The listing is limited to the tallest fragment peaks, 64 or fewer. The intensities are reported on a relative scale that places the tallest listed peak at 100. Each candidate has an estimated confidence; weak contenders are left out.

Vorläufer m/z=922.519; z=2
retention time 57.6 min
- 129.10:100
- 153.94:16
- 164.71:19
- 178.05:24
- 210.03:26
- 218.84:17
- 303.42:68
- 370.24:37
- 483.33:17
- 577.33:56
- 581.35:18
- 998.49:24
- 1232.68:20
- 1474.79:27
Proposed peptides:
1) AAKVLEQLTGQQPVFSK, probability 90%
Chemical formula: C83H138N22O25
Calculated monoisotopic mass: 1843.0203 Da
Matched intensity: 55%
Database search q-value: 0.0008
From protein: Large ribosomal subunit protein uL5 (Dvir\GJ21865, A0A0Q9WFK3)
Position in protein: 44-60
Organism: Drosophila virilis
Measured neutral mass: 1843.023 Da
Order not fixed by the main ion series: A1-V4, Q7-Q12, P13-K17
Matched peaks: {"129.10": "y1-H2O", "577.33": "y5", "370.24": "b4", "1474.79": "y13", "1232.68": "y11", "483.33": "b5"}

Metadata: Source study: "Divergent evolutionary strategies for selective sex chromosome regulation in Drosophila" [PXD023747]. The sample under study is from Drosophila virilis. Conditions of this sample: treatment: FLAG pull-down of MSL2vir-FLAG; extract: anti-FLAG affinity purification, on-bead tryptic digest. Protease: trypsin. Instrument: Q Exactive HF; fragmentation: HCD.